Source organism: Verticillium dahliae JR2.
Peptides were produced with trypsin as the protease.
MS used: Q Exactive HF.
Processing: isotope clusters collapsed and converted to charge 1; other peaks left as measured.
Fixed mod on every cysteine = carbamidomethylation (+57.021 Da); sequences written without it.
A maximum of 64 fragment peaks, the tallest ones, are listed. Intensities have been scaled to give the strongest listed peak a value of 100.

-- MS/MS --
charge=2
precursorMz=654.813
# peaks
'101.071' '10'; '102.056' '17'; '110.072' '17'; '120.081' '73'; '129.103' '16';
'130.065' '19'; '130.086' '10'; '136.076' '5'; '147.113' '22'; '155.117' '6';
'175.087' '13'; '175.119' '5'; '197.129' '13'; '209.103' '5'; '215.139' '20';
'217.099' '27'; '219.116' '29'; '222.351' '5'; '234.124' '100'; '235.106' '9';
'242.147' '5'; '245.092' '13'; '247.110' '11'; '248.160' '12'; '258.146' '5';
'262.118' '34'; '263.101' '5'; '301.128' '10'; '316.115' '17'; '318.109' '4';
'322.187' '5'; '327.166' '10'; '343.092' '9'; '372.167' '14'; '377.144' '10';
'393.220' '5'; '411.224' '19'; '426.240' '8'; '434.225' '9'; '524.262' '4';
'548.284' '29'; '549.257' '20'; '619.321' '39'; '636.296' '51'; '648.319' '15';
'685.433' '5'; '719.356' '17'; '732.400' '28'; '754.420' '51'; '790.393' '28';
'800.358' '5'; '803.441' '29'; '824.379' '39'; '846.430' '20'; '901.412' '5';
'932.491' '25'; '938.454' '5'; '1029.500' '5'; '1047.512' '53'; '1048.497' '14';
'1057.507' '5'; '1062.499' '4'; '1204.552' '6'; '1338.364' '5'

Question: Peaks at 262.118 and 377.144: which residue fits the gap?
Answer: Spacing 115.026 -> aspartate (D), residue mass 115.027.

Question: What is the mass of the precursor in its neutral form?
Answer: The expression (m/z − 1.00728) × 2 evaluates to 1307.611 Da.

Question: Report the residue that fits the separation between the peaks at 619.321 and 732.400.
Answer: That is a gap of 113.079, so it matches leucine or isoleucine (L/I) (residue mass 113.084).

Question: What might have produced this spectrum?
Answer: NFDEAIAHYTK (0.99)

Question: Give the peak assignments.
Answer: 147.113 is y1+, 248.160 is y2+, 411.224 is y3+, 548.284 is y4+, 619.321 is y5+, 732.400 is y6+, 803.441 is y7+, 932.491 is y8+, 1047.512 is y9+, 524.262 is y9++, 262.118 is b2+, 377.144 is b3+, 129.103 is y1-H2O+, 130.086 is y1-NH3+, 1029.500 is y9-H2O+, 245.092 is b2-NH3+, 234.124 is a2+, 209.103 is internal AH, 235.106 is internal FD-CO, 263.101 is internal FD, 301.128 is internal HY, 316.115 is internal DEA, 322.187 is internal IAH, 372.167 is internal AHY, 102.056 is immonium E, 110.072 is immonium H, 120.081 is immonium F, 136.076 is immonium Y

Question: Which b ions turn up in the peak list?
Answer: b2 and b3.

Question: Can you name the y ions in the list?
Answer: y1, y2, y3, y4, y5, y6, y7, y8 and y9.

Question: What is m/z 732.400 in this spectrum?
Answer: m/z 732.400 = y6+; the last 6 residues (IAHYTK), charge 1+.